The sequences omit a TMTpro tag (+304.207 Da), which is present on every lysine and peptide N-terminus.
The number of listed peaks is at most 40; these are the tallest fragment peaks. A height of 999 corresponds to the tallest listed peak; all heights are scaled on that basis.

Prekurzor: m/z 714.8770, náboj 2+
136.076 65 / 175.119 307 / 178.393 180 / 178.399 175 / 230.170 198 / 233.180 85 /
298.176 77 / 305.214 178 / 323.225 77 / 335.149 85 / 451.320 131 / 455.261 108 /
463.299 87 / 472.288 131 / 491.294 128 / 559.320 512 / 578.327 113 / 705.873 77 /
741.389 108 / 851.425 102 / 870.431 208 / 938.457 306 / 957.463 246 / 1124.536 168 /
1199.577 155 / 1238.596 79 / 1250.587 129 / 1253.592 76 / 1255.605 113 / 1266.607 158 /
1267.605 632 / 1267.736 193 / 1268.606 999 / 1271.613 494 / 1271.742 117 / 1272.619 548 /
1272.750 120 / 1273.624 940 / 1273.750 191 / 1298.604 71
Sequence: WSYESPLSR
Confidence in the match: 99%
Not ruled out: nothing close
Mods: only the fixed ones | Chemical formula: C59[13C]7H98N14[15N]2O19 | Theoretical neutral mass: 1427.7370 Da | Precursor error: +1.7 ppm | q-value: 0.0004 | Species: Saccharomyces cerevisiae | Observed mass: 1427.739 Da
Labelled peaks:
136.076 65 [Y immonium] / 175.119 307 [y1] / 178.393 180 [unknown] / 178.399 175 [unknown] / 230.170 198 [unknown] / 233.180 85 [unknown] /
298.176 77 [int(SPL)] / 305.214 178 [whole tag] / 323.225 77 [unknown] / 335.149 85 [unknown] / 451.320 131 [unknown] / 455.261 108 [y4-NH3] /
463.299 87 [a1] / 472.288 131 [y4] / 491.294 128 [b1] / 559.320 512 [y5] / 578.327 113 [b2] / 705.873 77 [p-H2O++] /
741.389 108 [b3] / 851.425 102 [y7] / 870.431 208 [b4] / 938.457 306 [y8] / 957.463 246 [b5] / 1124.536 168 [unknown] /
1199.577 155 [unknown] / 1238.596 79 [unknown] / 1250.587 129 [unknown] / 1253.592 76 [unknown] / 1255.605 113 [unknown] / 1266.607 158 [unknown] /
1267.605 632 [unknown] / 1267.736 193 [unknown] / 1268.606 999 [unknown] / 1271.613 494 [unknown] / 1271.742 117 [unknown] / 1272.619 548 [unknown] /
1272.750 120 [unknown] / 1273.624 940 [unknown] / 1273.750 191 [unknown] / 1298.604 71 [unknown]

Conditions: organism=Saccharomyces cerevisiae. Sample conditions: strain: W303; material: cells; genotype: wild type; medium: YEPD (yeast extract, peptone, glucose); method: TMT isobaric labelling. Proteins were cut into peptides with trypsin. Tandem mass spectra were obtained by HCD.